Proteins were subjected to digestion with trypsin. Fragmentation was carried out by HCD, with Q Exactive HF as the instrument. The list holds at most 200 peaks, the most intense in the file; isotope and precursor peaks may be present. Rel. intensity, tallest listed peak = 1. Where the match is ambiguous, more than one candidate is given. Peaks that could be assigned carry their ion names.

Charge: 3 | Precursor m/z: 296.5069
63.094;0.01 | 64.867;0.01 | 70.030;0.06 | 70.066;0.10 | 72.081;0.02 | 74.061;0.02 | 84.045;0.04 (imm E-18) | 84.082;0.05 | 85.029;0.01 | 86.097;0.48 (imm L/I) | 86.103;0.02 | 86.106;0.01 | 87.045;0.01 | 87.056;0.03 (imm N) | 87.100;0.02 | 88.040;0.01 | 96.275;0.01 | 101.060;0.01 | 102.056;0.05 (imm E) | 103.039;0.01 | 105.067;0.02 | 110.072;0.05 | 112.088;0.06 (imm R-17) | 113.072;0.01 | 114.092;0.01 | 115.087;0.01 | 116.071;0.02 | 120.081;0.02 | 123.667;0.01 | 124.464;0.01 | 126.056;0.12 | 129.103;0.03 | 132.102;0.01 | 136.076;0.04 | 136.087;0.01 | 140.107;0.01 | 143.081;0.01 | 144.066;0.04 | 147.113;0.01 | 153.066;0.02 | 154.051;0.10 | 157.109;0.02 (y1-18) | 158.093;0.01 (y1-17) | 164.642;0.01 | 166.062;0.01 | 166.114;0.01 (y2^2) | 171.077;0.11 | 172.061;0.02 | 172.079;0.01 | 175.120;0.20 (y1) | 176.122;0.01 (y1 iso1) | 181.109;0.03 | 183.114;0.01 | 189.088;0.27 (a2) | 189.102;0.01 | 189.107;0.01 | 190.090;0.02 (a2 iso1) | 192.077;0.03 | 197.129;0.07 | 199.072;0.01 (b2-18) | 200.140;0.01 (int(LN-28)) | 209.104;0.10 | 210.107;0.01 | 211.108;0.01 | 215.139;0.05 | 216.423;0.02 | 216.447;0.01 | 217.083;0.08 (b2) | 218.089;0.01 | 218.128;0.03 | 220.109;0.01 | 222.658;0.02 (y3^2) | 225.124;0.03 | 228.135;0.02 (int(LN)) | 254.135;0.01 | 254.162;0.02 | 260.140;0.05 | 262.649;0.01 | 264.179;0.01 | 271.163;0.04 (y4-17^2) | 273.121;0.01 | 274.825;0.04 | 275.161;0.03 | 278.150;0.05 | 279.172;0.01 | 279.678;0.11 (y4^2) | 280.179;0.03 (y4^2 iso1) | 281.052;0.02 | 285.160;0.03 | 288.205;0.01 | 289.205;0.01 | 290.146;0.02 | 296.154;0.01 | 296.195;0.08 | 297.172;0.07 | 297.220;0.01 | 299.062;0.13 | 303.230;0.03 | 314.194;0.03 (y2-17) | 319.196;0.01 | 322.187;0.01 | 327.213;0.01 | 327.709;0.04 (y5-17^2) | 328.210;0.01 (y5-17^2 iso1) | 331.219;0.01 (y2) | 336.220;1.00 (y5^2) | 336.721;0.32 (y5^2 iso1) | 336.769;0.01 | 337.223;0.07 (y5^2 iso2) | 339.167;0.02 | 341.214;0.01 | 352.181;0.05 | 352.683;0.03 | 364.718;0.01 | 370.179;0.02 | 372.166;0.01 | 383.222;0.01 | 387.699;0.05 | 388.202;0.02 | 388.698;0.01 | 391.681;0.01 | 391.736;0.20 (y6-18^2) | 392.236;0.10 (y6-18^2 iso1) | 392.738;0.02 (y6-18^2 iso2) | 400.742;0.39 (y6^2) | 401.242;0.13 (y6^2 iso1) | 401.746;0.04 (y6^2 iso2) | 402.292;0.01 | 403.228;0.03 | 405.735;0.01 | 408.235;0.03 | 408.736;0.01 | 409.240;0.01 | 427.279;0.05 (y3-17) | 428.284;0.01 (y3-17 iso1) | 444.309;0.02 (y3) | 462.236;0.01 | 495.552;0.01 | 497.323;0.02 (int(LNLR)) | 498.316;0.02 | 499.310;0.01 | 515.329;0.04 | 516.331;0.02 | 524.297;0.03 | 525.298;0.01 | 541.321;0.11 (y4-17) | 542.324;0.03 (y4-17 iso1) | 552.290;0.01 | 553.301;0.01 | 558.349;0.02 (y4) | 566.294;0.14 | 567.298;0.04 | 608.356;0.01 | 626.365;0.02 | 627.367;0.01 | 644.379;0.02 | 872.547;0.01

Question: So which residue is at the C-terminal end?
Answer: Arginine (R).

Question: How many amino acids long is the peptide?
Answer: 7 amino acid residues.

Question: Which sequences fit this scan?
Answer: SELNLRR (confidence 0.99)

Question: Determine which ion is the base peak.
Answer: Ion y5^2 is the peak at m/z 336.220: the last 5 residues (LNLRR), charge 2+.